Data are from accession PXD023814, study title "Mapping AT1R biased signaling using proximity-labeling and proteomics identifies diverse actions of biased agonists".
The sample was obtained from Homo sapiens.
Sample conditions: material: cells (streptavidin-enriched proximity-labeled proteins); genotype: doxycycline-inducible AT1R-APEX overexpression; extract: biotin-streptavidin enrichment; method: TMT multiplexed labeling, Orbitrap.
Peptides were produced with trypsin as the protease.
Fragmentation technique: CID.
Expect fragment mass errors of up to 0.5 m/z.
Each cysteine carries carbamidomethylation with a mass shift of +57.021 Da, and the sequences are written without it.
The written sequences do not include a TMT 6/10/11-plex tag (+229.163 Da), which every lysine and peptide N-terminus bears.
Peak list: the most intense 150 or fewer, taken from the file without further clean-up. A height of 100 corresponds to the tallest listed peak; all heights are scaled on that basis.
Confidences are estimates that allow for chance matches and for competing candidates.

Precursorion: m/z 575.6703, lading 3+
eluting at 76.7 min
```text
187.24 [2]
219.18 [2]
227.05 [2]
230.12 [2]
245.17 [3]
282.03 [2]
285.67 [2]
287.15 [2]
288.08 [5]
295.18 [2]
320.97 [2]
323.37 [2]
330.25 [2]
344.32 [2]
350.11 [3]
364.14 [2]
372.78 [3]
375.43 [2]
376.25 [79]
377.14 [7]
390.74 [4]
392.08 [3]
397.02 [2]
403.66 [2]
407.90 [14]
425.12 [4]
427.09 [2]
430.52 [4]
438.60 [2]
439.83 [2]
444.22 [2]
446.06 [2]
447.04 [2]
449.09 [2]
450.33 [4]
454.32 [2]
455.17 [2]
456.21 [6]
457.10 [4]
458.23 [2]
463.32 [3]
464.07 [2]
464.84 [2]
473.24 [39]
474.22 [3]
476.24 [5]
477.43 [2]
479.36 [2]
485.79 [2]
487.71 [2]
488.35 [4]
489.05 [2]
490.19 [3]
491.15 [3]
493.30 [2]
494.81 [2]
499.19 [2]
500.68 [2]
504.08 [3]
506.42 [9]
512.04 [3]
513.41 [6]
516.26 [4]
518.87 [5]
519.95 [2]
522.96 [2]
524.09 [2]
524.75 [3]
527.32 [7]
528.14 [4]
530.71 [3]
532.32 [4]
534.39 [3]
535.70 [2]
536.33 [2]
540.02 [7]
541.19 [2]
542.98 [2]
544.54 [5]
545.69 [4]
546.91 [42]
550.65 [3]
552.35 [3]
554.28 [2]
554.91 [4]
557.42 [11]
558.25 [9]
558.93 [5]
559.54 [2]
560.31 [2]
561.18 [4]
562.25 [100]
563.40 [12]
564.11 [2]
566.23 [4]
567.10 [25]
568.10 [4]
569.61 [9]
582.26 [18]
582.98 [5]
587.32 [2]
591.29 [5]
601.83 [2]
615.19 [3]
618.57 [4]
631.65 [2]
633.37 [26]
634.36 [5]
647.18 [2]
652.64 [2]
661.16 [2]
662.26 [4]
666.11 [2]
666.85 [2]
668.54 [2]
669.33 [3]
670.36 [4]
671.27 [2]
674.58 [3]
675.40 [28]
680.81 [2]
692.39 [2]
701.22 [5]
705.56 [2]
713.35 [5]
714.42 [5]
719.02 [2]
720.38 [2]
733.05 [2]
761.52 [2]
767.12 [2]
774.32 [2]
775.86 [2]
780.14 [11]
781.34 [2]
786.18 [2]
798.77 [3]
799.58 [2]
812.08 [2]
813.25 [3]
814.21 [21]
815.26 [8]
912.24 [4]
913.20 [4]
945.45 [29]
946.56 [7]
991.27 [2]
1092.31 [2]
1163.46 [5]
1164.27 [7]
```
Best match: NFPLLMFAWK, 0.99
Mods: only the fixed ones
Error: +0.1 ppm
Bonds covered: 5 of 9
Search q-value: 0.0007
Observed mass: 1723.989 Da
Cleavage: one end was not made by the enzyme
Annotated peaks:
y1 376.25
y2 562.25
y3 633.37
y4 780.14
b5 814.21
b5²⁺ 407.90
b6 945.45
b6²⁺ 473.24
b7²⁺ 546.91
b8²⁺ 582.26
b9²⁺ 675.40
y1+i 377.14
y2+i 563.40
y3+i 634.36
y4+i 781.34
b5+i 815.26
b6+i 946.56